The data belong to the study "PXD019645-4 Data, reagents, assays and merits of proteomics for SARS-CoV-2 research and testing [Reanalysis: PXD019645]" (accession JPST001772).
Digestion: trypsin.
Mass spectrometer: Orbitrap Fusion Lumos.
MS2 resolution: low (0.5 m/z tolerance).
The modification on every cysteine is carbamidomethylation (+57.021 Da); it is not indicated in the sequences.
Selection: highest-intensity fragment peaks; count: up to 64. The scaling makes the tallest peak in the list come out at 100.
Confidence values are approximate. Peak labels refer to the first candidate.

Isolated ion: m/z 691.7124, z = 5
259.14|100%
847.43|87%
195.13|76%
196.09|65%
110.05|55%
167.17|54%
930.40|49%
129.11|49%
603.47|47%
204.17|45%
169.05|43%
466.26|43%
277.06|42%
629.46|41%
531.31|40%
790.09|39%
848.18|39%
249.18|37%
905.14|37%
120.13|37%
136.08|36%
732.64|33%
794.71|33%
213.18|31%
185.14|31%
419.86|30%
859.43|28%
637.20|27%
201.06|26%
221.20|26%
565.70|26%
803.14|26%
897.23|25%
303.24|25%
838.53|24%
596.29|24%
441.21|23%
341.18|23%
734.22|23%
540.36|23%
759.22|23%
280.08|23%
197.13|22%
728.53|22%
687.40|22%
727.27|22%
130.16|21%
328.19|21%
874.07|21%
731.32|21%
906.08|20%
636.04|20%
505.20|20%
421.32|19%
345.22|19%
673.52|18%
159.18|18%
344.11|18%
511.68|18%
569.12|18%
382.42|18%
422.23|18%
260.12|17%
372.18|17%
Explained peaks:
- y2, 204.17
- y3, 303.24
- y4, 466.26
- y5, 603.47
- y6, 731.32
- y7, 859.43
- y8, 930.40
- y9(2+), 531.31
- y11(2+), 629.46
- b2, 277.06
- b4, 505.20
- y1-H2O, 129.11
- b3-H2O, 372.18
- a2, 249.18
- immonium H, 110.05
- immonium F, 120.13
- immonium Y, 136.08
ID: EM[Oxidation]IDPDKFCSLCHATFNDPVMAQQHYVGK
Certainty: probable
Modified residues: oxidation on M2; Mass error: +0.2 ppm; Bonds covered: 11 of 28